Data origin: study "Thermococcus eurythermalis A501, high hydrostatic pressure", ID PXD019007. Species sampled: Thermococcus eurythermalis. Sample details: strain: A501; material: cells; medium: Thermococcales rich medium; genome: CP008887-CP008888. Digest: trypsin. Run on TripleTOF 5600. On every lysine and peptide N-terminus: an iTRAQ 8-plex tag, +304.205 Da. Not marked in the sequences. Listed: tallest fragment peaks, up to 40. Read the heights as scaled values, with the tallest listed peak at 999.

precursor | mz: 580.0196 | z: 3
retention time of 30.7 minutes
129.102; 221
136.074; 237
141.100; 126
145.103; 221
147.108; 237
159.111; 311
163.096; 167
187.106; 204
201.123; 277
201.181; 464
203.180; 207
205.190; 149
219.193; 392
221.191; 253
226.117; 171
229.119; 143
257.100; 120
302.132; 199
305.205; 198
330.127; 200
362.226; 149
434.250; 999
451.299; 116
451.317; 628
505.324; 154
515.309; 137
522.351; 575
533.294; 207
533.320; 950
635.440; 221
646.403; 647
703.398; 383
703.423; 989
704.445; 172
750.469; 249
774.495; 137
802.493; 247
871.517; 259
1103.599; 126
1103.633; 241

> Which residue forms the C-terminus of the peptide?
The residue is lysine (K).

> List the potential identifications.
EVLGVSVDLAK
Chance of being right: 0.99

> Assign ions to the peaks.
451.317: y1 | 522.351: y2 | 635.440: y3 | 750.469: y4 | 434.250: b1 | 533.320: b2 | 646.403: b3 | 703.423: b4 | 802.493: b5 | 1103.633: b8 | 515.309: b2-H2O | 871.517: b6-H2O | 505.324: a2 | 774.495: a5 | 159.111: VS-CO internal | 187.106: VS internal | 302.132: SVD internal

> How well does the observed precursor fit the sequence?
The m/z calculates to 580.0239, so the error is -7.3 ppm.

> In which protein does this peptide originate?
Uncharacterized protein (TEU_00030, A0A097QQT9), residues 174 to 184.

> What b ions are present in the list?
b1, b2, b3, b4, b5 and b8.